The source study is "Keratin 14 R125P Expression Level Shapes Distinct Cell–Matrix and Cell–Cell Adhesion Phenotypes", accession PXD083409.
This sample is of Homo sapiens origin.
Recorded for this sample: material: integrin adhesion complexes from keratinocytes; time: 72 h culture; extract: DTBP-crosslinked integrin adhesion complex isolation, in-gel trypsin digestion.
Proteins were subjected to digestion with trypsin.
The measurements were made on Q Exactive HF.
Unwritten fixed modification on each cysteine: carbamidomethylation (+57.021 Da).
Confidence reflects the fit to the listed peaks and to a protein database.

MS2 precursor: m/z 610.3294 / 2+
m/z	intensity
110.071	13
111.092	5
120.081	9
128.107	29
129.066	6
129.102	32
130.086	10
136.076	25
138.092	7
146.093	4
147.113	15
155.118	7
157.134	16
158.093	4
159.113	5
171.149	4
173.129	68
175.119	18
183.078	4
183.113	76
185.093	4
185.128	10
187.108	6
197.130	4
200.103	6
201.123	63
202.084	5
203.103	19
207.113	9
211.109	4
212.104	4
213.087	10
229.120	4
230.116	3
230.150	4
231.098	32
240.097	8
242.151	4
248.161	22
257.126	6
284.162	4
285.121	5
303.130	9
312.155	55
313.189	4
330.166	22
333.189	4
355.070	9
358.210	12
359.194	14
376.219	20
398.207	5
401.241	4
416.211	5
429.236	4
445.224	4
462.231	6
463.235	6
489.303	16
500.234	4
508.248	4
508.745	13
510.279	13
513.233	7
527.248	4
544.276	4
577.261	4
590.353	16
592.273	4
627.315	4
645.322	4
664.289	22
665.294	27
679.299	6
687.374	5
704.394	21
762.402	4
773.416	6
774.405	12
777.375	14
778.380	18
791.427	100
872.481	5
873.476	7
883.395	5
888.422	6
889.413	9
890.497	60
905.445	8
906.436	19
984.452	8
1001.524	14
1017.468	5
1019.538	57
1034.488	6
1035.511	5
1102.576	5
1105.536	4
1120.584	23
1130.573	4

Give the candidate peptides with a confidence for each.
1. VTEVSNTLQTK	99%

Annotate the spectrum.
mz,ion
147.113,y(1)
248.161,y(2)
376.219,y(3)
489.303,y(4)
590.353,y(5)
704.394,y(6)
791.427,y(7)
890.497,y(8)
1019.538,y(9)
1120.584,y(10)
201.123,b(2)
330.166,b(3)
429.236,b(4)
129.102,y(1)-H2O
130.086,y(1)-NH3
230.150,y(2)-H2O
358.210,y(3)-H2O
359.194,y(3)-NH3
687.374,y(6)-NH3
773.416,y(7)-H2O
774.405,y(7)-NH3
872.481,y(8)-H2O
873.476,y(8)-NH3
1001.524,y(9)-H2O
1102.576,y(10)-H2O
183.113,b(2)-H2O
312.155,b(3)-H2O
173.129,a(2)
401.241,a(4)
159.113,internal-VS-CO
187.108,internal-VS
202.084,internal-SN
203.103,internal-TE-CO
211.109,internal-EV-H2O
212.104,internal-QT-H2O
213.087,internal-TE-H2O
229.120,internal-EV
230.116,internal-QT
231.098,internal-TE
242.151,internal-LQ
285.121,internal-SNT-H2O
303.130,internal-SNT
416.211,internal-SNTL